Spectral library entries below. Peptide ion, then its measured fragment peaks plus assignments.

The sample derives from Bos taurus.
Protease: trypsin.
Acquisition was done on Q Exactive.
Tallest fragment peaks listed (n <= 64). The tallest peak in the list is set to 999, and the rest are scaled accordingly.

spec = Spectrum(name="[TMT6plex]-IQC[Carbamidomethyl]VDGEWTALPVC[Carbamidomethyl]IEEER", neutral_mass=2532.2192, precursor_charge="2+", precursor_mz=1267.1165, MZ=[110.072, 133.043, 136.076, 138.055, 158.092, 159.091, 169.097, 169.133, 175.119, 175.156, 188.159, 230.170, 246.127, 248.181, 268.165, 304.162, 315.259, 343.254, 357.159, 376.277, 433.204, 449.752, 471.312, 473.329, 533.798, 562.246, 569.337, 583.334, 603.348, 631.344, 639.874, 650.382, 651.401, 702.423, 703.904, 722.426, 730.413, 747.421, 751.431, 810.441, 819.475, 819.944, 835.359, 845.439, 875.988, 898.499, 902.459, 956.537, 1003.503, 1014.452, 1027.574, 1031.488, 1144.569, 1165.656, 1175.568, 1215.603, 1217.585, 1258.619, 1278.743, 1316.650, 1318.632, 1389.669, 1502.746, 1688.794], relInt=[134, 45, 74, 97, 47, 78, 77, 46, 313, 64, 100, 999, 53, 417, 62, 194, 238, 336, 128, 142, 107, 49, 215, 75, 120, 55, 56, 139, 104, 159, 76, 62, 72, 53, 88, 45, 81, 45, 69, 96, 541, 43, 63, 370, 56, 147, 53, 73, 52, 50, 73, 539, 82, 80, 167, 74, 70, 76, 47, 68, 72, 94, 191, 114], assignment=["", "immonium C(cam)", "", "", "y1-NH3", "immonium W", "", "", "y1", "", "", "whole tag", "", "", "", "y2", "a1", "b1", "int. PVC[Carbamidomethyl]", "", "y3", "", "b2", "", "", "y4", "", "", "a3", "b3", "", "", "", "", "", "", "b4", "", "", "", "", "", "y6", "b5", "", "", "b6", "", "", "y8-NH3", "", "", "y9", "", "", "y10", "b8", "", "", "y11", "b9", "b10", "b11", "y14"])
P(correct): 0.99

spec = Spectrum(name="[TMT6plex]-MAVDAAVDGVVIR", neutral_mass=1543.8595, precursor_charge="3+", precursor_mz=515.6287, MZ=[110.069, 110.077, 120.078, 132.078, 136.072, 136.084, 143.115, 157.094, 158.089, 159.088, 170.056, 175.115, 185.161, 187.083, 199.177, 200.139, 215.099, 227.150, 230.166, 231.173, 248.181, 255.149, 256.160, 271.176, 272.120, 272.175, 273.173, 283.145, 288.203, 300.171, 301.204, 329.238, 331.218, 359.213, 361.211, 370.245, 371.192, 376.276, 387.271, 414.292, 432.248, 456.266, 486.341, 487.302, 489.363, 505.319, 527.376, 531.316, 541.319, 543.362, 562.353, 618.403, 642.367, 645.339, 646.343, 658.387, 689.382, 717.380, 731.487, 757.458, 760.421, 788.417, 828.492, 844.573], relInt=[145, 48, 114, 47, 240, 52, 97, 67, 59, 274, 70, 334, 61, 79, 77, 131, 76, 66, 604, 46, 108, 232, 52, 108, 182, 487, 54, 47, 86, 249, 96, 119, 154, 424, 130, 62, 86, 383, 176, 113, 259, 98, 52, 46, 56, 254, 93, 156, 85, 575, 89, 349, 108, 47, 999, 598, 45, 621, 280, 177, 66, 395, 46, 56], assignment=["", "", "", "", "", "", "", "", "", "", "", "", "", "", "", "", "", "", "", "", "", "", "", "y2-NH3", "", "", "", "", "y2", "", "", "", "", "", "b1", "y3-NH3", "int. VDGV", "", "y3", "", "b2", "", "y4", "", "", "", "", "b3", "", "y5", "", "", "", "", "b4", "y6", "a5", "b5", "", "y7", "a6", "b6", "y8", ""])
P(correct): 0.99

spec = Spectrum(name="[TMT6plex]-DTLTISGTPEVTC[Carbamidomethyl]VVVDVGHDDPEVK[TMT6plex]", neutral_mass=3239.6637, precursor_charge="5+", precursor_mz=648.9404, MZ=[110.072, 120.081, 133.043, 136.076, 167.093, 171.149, 183.113, 195.088, 199.108, 199.144, 200.102, 201.124, 227.103, 230.170, 232.111, 246.108, 248.181, 253.093, 260.106, 262.086, 310.111, 314.171, 321.687, 326.171, 345.197, 361.154, 368.120, 376.276, 378.230, 409.206, 425.142, 427.218, 446.245, 475.344, 524.210, 534.780, 535.300, 559.331, 563.291, 587.250, 604.395, 612.825, 613.828, 616.351, 639.236, 642.366, 660.377, 663.362, 670.338, 701.440, 704.881, 719.873, 738.306, 755.455, 769.406, 773.462, 816.466, 818.942, 860.495, 917.514, 931.495, 949.479, 1018.562, 1125.575], relInt=[527, 195, 251, 126, 94, 139, 95, 145, 418, 93, 86, 110, 920, 361, 120, 83, 194, 93, 99, 134, 83, 91, 109, 310, 113, 139, 124, 796, 100, 98, 189, 95, 299, 450, 164, 164, 111, 447, 174, 87, 85, 186, 265, 120, 99, 575, 820, 132, 239, 999, 137, 352, 116, 83, 256, 323, 199, 93, 166, 130, 214, 86, 192, 122], assignment=["immonium H", "", "immonium C(cam)", "", "int. GH-CO", "int. VV-CO", "int. IS-H2O", "int. GH", "int. TP", "int. VV", "", "int. IS", "int. PE", "whole tag", "int. C[Carbamidomethyl]V-CO", "int. SGT", "", "int. HD", "int. C[Carbamidomethyl]V", "int. TC[Carbamidomethyl]", "", "int. VVD", "", "int. PEV", "b1", "int. VTC[Carbamidomethyl]", "int. HDD", "y1", "", "", "int. GHDD", "int. TPEV", "b2", "y2", "", "y7++", "", "b3", "y8++", "int. PEVTC[Carbamidomethyl]", "", "y9++", "", "", "", "b4-H2O", "b4", "", "y10++", "y4", "", "y11++", "", "b5-H2O", "y12++", "b5", "y5", "y13++", "b6", "b7", "y6", "y15++", "b8", "y8"])
P(correct): 0.99

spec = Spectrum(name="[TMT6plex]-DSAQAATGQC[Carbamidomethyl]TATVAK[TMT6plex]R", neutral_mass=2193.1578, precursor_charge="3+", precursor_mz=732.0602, MZ=[101.072, 110.072, 133.043, 136.076, 138.055, 159.076, 168.066, 173.092, 175.119, 176.160, 188.159, 200.104, 204.087, 226.118, 230.170, 248.181, 273.214, 287.136, 302.213, 316.167, 345.198, 351.687, 358.174, 387.208, 392.221, 432.230, 433.246, 437.727, 465.748, 503.264, 515.353, 524.339, 586.389, 603.417, 631.323, 644.407, 660.863, 685.451, 689.378, 702.365, 717.384, 722.853, 726.055, 773.402, 786.503, 791.391, 804.356, 804.539, 855.736, 874.438, 874.583, 882.474, 925.491, 931.467, 982.991, 998.007, 1010.515, 1019.027, 1019.522, 1135.643, 1320.689, 1492.803, 1614.349, 2002.258], relInt=[245, 233, 177, 80, 585, 131, 166, 104, 505, 109, 105, 111, 212, 81, 999, 310, 116, 105, 109, 191, 467, 225, 102, 79, 101, 148, 155, 124, 125, 375, 94, 78, 129, 102, 527, 148, 150, 131, 93, 596, 157, 84, 282, 448, 100, 85, 86, 88, 111, 132, 112, 96, 88, 108, 123, 165, 155, 450, 973, 150, 112, 122, 88, 91], assignment=["immonium Q", "", "immonium C(cam)", "", "", "", "", "", "y1", "", "", "", "", "", "whole tag", "", "", "int. SAQ", "y3++", "", "b1", "", "int. SAQA", "", "", "b2", "", "", "", "b3", "y2-NH3", "", "y3-NH3", "y3", "b4", "", "y10++", "y4-NH3", "", "b5", "", "", "precursor-H2O+++", "b6", "y5-NH3", "", "", "", "", "b7", "y6", "", "y16++", "b8", "", "", "b16++", "", "", "y8", "", "y12", "", ""])
P(correct): 0.99

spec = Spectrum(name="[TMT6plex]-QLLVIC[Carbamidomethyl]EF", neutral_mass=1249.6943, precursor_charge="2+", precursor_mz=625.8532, MZ=[101.071, 102.055, 103.054, 110.071, 116.017, 120.081, 133.043, 136.075, 144.011, 153.065, 157.133, 166.086, 171.076, 176.159, 181.060, 183.112, 199.053, 199.071, 203.139, 212.102, 230.170, 231.112, 262.085, 272.069, 274.121, 277.117, 282.181, 290.080, 292.701, 330.233, 343.253, 356.235, 358.228, 376.275, 378.707, 430.286, 437.149, 442.322, 443.319, 455.159, 470.311, 470.786, 471.312, 491.302, 541.391, 556.400, 583.394, 584.395, 590.367, 628.422, 655.470, 659.398, 682.464, 683.464, 695.856, 711.460, 729.474, 737.437, 796.547, 804.409, 808.475, 865.568, 956.577, 1091.672], relInt=[40, 144, 48, 46, 60, 733, 343, 126, 43, 41, 36, 305, 53, 32, 40, 80, 68, 113, 37, 62, 339, 169, 226, 36, 73, 283, 42, 240, 49, 61, 71, 35, 329, 136, 58, 50, 48, 108, 91, 39, 32, 56, 561, 71, 89, 78, 49, 999, 50, 74, 69, 32, 47, 953, 35, 40, 49, 34, 221, 61, 46, 61, 35, 34], assignment=["immonium Q", "immonium E", "", "", "", "immonium F", "immonium C(cam)", "", "", "", "", "y1", "", "", "", "", "", "", "", "", "whole tag", "", "int. C[Carbamidomethyl]E-CO", "int. C[Carbamidomethyl]E-H2O", "int. IC[Carbamidomethyl]", "y2-H2O", "", "int. C[Carbamidomethyl]E", "", "a1", "", "", "b1", "", "", "", "y3-H2O", "", "a2", "y3", "", "", "b2", "", "", "a3", "", "b3", "", "", "a4", "", "", "b4", "", "", "", "", "b5", "", "", "", "b6", ""])
P(correct): 0.99

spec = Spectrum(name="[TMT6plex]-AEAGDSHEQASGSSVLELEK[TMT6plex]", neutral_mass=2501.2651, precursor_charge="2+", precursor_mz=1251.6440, MZ=[110.072, 138.055, 159.133, 173.149, 176.160, 188.160, 225.098, 229.167, 230.170, 248.181, 273.212, 301.208, 354.139, 376.276, 402.255, 430.250, 473.290, 501.288, 505.319, 558.309, 575.335, 576.324, 577.768, 597.224, 601.349, 613.288, 618.402, 672.333, 673.336, 725.290, 729.438, 732.375, 747.445, 760.367, 763.341, 812.868, 860.529, 869.440, 879.417, 897.427, 942.948, 959.596, 998.475, 1026.470, 1043.509, 1046.631, 1101.533, 1126.527, 1133.674, 1154.526, 1173.075, 1190.681, 1225.559, 1242.644, 1244.107, 1277.718, 1294.582, 1312.593, 1348.750, 1459.786, 1476.812, 1525.667, 1605.849, 1829.952], relInt=[86, 43, 39, 39, 71, 77, 45, 39, 964, 37, 109, 180, 37, 637, 94, 375, 50, 166, 308, 91, 36, 36, 58, 36, 37, 57, 368, 39, 999, 38, 37, 46, 223, 223, 56, 40, 217, 130, 43, 255, 37, 72, 80, 297, 42, 92, 36, 59, 65, 209, 51, 143, 146, 267, 53, 181, 44, 60, 151, 49, 112, 36, 79, 53], assignment=["immonium H", "", "", "", "", "", "int. SH", "", "whole tag", "", "a1", "b1", "int. SHE", "y1", "a2", "b2", "a3", "b3", "y2", "b4", "", "", "", "", "", "b10++", "y3", "", "b5", "", "y4-H2O", "a6", "y4", "b6", "b14-H2O++", "b15-H2O++", "y5", "", "b7-H2O", "b7", "b17++", "y6", "a8", "b8", "", "y7", "y19++", "a9", "", "b9", "", "y9", "b10", "precursor-H2O++", "", "y10", "b11-H2O", "b11", "y11", "y12-NH3", "y12", "b14-H2O", "y13", "y15"])
P(correct): 0.99